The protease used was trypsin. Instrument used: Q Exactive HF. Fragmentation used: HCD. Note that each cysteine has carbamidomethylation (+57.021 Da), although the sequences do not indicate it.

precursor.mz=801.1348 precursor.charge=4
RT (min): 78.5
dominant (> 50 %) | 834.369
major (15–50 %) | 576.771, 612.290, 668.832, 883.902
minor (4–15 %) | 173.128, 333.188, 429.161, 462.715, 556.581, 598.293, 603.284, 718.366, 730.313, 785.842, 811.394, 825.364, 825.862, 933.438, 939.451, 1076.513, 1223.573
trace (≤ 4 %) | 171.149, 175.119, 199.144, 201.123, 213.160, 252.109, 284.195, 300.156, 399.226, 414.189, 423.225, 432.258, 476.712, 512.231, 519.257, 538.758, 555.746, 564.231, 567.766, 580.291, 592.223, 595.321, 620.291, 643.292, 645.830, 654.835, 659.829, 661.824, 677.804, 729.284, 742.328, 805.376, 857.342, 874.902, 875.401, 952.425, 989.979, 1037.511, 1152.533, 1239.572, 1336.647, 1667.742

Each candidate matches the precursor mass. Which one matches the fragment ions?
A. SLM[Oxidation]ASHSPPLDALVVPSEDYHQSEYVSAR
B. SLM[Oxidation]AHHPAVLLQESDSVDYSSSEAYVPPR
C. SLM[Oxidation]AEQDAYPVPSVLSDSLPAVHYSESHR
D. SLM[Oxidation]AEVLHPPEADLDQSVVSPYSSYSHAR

A fits best. Matched b and y ions per candidate: 33 for A, 2 for B, 2 for C and 2 for D.

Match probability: 99%
Peak identities:
171.15: int VV-CO
173.13: a2+
175.12: y1+
199.14: int VV
201.12: b2+
213.16: int LV
284.20: int ALV
300.16: int LDA
333.19: y3+
399.23: int DALV
414.19: b8++
423.23: int PPLD
429.16: int PSED
432.26: y4+
462.72: b9++
519.26: b10++
538.76: y9++
556.58: y14+++
567.77: b11-H2O++
576.77: b11++
592.22: int PSEDY
595.32: y5+
603.28: b12-H2O++
612.29: b12++
620.29: y10++
643.29: b6+
659.83: b13-H2O++
668.83: b13++
677.80: y11++
718.37: b14++
729.28: int PSEDYH
730.31: b7+
742.33: y12++
785.84: y13++
811.39: y7+
825.36: y14-H2O++
825.86: y14-NH3++
834.37: y14++
874.90: y15-H2O++
875.40: y15-H2O++ 13C
883.90: y15++
933.44: y16++
939.45: y8+
989.98: y17++
1037.51: b10+
1076.51: y9+
1152.53: b11+
1223.57: b12+
1239.57: y10+
1336.65: b13+
1667.74: y14+